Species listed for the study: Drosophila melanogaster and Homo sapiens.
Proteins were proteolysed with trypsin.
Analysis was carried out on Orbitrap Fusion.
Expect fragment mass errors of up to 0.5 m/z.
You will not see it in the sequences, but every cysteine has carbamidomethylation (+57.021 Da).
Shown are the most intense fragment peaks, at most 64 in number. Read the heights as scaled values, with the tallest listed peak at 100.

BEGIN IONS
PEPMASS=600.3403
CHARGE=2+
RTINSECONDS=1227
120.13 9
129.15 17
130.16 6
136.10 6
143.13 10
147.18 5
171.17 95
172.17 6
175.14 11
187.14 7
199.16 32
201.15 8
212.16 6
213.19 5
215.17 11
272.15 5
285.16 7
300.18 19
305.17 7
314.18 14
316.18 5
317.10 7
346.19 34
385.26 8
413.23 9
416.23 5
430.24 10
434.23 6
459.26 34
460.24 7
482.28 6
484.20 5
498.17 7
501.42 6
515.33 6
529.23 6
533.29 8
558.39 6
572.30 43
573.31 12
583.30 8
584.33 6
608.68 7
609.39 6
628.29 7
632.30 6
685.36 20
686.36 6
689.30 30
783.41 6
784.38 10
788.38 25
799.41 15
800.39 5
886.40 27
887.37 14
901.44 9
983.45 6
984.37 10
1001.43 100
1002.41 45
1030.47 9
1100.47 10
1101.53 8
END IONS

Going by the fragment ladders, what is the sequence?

Charge 2+ and m/z 600.3403 put the neutral mass of the precursor at 1198.666 Da.

Beginning at water plus a proton (19.018), read the y ions from the C-terminus:
y1 175.14: +156.12 = R
y3 346.19: +171.05 = a gap (could be G + N, in either order)
y4 459.26: +113.07 = L/I
y5 572.30: +113.04 = L/I
y6 685.36: +113.06 = L/I
y7 799.41: +114.05 = N
y8 886.40: +86.99 = S
y9 1001.43: +115.03 = D
y10 1100.47: +99.04 = V
Last y ion to MH+: 99.20 = V

b ladder, read from the N-terminal end, beginning with a proton (1.007):
b2 199.16: +198.15 = a gap (could be P + T, or V + V, in either order)
b3 314.18: +115.02 = D
b5 515.33: +201.15 = a gap (could be N + S, in either order)
b6 628.29: +112.96 = L/I

Reading, N- to C-terminus: VVDSNLLL[171.05]R (unresolved stretches are given as masses). Leu and Ile weigh the same, so both are written L.

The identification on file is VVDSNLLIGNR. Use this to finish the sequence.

171.05: GN, 171.064 by calculation
The whole peptide comes to 1198.667 Da, against 1198.666 measured.

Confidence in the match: 0.99
Annotation: 1001.43: y9; 171.17: a2; 1002.41: y9 13C; 572.30: y5; 459.26: y4; 346.19: y3; 199.16: b2; 886.40: y8; 685.36: y6; 799.41: y7; 314.18: b3; 887.37: y8 13C; 573.31: y5 13C; 175.14: y1; 1100.47: y10; 984.37: y9-NH3; 1101.53: y10 13C; 628.29: b6; 498.17: b5-NH3; 460.24: y4 13C; 686.36: y6 13C; 501.42: y9^2; 515.33: b5; 983.45: y9-H2O; 800.39: y7 13C; 272.15: y2-NH3